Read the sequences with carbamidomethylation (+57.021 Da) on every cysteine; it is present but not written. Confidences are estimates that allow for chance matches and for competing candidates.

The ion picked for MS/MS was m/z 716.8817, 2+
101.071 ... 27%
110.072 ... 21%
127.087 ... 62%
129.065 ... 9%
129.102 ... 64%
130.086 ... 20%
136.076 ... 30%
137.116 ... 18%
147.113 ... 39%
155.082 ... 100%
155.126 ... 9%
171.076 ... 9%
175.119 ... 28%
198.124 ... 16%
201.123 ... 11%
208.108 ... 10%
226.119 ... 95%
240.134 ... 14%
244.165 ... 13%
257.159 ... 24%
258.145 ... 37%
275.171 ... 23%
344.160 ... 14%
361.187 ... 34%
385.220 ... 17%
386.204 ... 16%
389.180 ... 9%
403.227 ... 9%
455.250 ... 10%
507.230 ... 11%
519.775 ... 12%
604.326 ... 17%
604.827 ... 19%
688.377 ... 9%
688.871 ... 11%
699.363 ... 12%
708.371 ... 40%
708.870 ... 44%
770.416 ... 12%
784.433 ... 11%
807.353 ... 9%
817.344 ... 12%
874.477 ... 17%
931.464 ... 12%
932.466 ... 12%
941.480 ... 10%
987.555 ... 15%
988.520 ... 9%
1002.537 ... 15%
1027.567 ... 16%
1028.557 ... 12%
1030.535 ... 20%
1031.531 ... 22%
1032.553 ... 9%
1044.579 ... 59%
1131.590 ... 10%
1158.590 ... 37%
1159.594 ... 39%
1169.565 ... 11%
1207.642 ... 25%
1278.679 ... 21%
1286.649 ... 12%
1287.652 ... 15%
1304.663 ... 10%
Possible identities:
#1 GPAYGLSREVQQK, 0.99
PTMs: none
Mass error: +1.3 ppm
Explained intensity: 78%
Cleavages seen: 9 of 12
Species: Homo sapiens
Neutral mass: 1431.749 Da
Residues the ladder does not order: G1-P2, S7-E9
What each peak is:
mz,ion
147.113,y1 +K
275.171,y2 +Q
403.227,y3 +Q
874.477,y7
987.555,y8 +L
1044.579,y9 +G
1207.642,y10 +Y
604.326,y10^2
1278.679,y11 +A
155.082,b2 +GP
226.119,b3 +A
389.180,b4 +Y
931.464,b9
1030.535,b10 +V
1158.590,b11 +Q
1286.649,b12 +Q
129.102,y1-H2O
130.086,y1-NH3
257.159,y2-H2O
258.145,y2-NH3
386.204,y3-NH3
770.416,y6-NH3
385.220,y6-H2O^2
208.108,b3-H2O
127.087,a2
198.124,a3
361.187,a4
1002.537,a10
708.371,precursor-NH3^2
201.123,int(LS)
101.071,imm(Q)
136.076,imm(Y)
604.827,y10^2 13C
708.870,precursor-NH3^2 13C
932.466,b9 13C
1031.531,b10 13C
1159.594,b11 13C
1287.652,b12 13C

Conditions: The origin of the sample is Homo sapiens. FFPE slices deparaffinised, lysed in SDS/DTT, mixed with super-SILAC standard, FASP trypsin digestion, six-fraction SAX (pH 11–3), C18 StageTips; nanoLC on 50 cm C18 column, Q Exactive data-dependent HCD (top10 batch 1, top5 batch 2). Experimental condition: material: formalin-fixed paraffin-embedded tumor tissue; clinical group: diffuse large B-cell lymphoma; mixed: patient tumor and super-SILAC cell line standard; extract: tryptic peptides, strong anion exchange fractionation. The digest was prepared with trypsin. MS/MS fragmentation: HCD.